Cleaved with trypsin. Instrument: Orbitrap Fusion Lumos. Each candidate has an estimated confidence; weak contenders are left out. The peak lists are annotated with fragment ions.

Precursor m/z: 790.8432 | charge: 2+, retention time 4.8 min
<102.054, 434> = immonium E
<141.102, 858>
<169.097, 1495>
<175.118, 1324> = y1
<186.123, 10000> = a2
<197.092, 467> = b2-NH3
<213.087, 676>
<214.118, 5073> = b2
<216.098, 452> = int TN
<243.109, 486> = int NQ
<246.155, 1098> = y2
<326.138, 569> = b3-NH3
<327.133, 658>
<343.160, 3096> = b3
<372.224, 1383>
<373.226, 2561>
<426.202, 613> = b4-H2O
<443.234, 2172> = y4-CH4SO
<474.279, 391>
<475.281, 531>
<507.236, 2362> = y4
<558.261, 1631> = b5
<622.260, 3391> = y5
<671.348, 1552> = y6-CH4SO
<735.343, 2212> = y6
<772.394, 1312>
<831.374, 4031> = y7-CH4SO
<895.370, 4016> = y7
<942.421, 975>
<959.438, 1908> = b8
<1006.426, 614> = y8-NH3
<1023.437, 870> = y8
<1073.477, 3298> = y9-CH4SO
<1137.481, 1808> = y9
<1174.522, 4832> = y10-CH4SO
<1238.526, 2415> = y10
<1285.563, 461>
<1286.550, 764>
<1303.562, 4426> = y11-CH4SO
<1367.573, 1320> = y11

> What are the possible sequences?
NVETNQC(+57.02)LDNM(+15.99)AR (prob. 99%)

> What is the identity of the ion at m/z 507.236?
The identity of the m/z 507.236 peak is y4: the last 4 residues (NMAR), charge 1+.

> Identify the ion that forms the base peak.
m/z: 186.123 | Ion: a2 | Description: the first 2 residues (NV), charge 1+, minus CO

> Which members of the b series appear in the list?
b2, b3, b5 and b8.

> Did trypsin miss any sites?
There are none.